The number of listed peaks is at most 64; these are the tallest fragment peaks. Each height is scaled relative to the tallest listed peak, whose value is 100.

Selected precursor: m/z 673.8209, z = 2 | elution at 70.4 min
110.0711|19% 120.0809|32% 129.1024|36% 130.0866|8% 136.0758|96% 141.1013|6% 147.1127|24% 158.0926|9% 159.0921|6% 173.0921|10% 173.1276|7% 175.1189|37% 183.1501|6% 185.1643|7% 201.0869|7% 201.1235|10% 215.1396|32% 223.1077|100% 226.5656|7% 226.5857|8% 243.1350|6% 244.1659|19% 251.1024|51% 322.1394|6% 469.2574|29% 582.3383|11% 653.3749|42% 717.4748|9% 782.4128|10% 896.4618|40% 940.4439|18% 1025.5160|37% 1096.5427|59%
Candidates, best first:
  SYAENEAIFFR (confidence 0.99)
Modifications: none | Elemental formula: C62H87N15O19 | Monoisotopic mass: 1345.6303 Da | Mass error: -2.2 ppm | Matched intensity: 67% | Bonds covered: 8 of 10 | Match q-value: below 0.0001 | Source protein: Peroxidase (A0A3Q7GA56) | Position in protein: 291-301 | Organism: Solanum lycopersicum | Residues the ladder does not order: S1-Y2
Labelled peaks:
120.0809 Imm-F
136.0758 Imm-Y
158.0926 y1-NH3
173.0921 int. AE-CO
175.1189 y1
201.0869 int. AE
223.1077 a2
251.1024 b2
322.1394 b3
469.2574 y3
582.3383 y4
653.3749 y5
782.4128 y6
896.4618 y7
1096.5427 y9

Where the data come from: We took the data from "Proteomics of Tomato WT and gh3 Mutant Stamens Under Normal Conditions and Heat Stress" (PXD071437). The biological source of the sample is Solanum lycopersicum. Conditions of this sample: strain: Micro-Tom; material: stamens from 10 mm floral buds. The proteins were cleaved with trypsin. These spectra were measured on Q Exactive.